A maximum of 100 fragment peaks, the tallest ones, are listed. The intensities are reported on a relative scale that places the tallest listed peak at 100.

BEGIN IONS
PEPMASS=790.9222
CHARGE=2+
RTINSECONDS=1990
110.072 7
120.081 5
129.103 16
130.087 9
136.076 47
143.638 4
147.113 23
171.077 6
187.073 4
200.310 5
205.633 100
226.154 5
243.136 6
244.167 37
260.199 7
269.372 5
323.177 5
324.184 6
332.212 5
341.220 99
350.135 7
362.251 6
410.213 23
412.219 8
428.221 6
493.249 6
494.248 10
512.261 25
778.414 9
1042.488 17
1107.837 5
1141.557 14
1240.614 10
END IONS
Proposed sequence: EGYLEIEHAVVPPK
Match probability: 0.99
Modified residues: none
Molecular formula: C73H113N17O22
Error: +3.3 ppm
Share of listed intensity explained: 55%
Backbone bonds with an ion: 7 of 13
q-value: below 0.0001
Residues whose order the peaks leave open: E1-G2, L4-A9
Fragment matches: 110.07 = immonium H, 129.10 = y1-H2O, 130.09 = y1-NH3, 136.08 = immonium Y, 147.11 = y1, 187.07 = b2, 226.15 = y2-H2O, 243.14 = LE internal, 244.17 = y2, 341.22 = y3, 350.14 = b3, 1042.49 = b9, 1141.56 = b10, 1240.61 = b11

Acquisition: Source organism: Pyrococcus furiosus. Conditions of this sample: material: His-tag affinity eluate from cell lysate; genotype: His-tagged rpoD (RNA polymerase subunit D); treatment: pulldown bait: His-tagged RNA polymerase; time: 12 hours growth; medium: half-strength SME with yeast extract, peptone, pyruvate; setting: 95 °C, anaerobic. The protease here was trypsin. Instrument for these spectra: Q Exactive HF.